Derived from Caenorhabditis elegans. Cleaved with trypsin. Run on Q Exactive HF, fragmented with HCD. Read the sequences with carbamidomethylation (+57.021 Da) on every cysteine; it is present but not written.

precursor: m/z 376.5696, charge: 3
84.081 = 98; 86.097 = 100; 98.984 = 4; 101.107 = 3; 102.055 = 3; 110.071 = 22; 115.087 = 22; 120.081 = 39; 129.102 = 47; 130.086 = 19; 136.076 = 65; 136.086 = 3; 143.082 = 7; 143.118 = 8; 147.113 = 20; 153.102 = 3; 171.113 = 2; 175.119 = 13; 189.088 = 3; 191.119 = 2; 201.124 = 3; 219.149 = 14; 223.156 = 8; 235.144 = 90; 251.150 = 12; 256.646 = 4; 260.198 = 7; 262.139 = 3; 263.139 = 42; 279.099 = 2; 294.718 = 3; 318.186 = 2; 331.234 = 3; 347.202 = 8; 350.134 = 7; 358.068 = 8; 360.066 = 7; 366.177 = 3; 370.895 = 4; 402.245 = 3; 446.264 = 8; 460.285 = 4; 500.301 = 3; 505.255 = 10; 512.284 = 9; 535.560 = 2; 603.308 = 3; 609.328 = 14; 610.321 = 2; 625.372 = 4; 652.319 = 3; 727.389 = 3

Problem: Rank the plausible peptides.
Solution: KKFVIHIDK
Match confidence: 0.99
Next best: none close

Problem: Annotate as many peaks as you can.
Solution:
- 86.097: Imm-L/I
- 84.081: Imm-K-NH3
- 129.102: b2 2+
- 120.081: Imm-F
- 110.071: Imm-H
- 147.113: y1
- 130.086: y1-NH3
- 512.284: y4
- 370.895: p-NH3 3+
- 625.372: y5
- 256.646: y4 2+
- 262.139: y2
- 500.301: y8 2+
- 101.107: a1
- 366.177: int HID

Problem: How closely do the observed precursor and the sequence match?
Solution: From the calculated m/z, 376.5694, an error of +0.6 ppm follows.

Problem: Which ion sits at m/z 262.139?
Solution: The ion at m/z 262.139 is y2, corresponding to the last 2 residues (DK), charge 1+.

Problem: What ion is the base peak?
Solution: The identity of the m/z 86.097 peak is Imm-L/I: the immonium ion of leucine or isoleucine.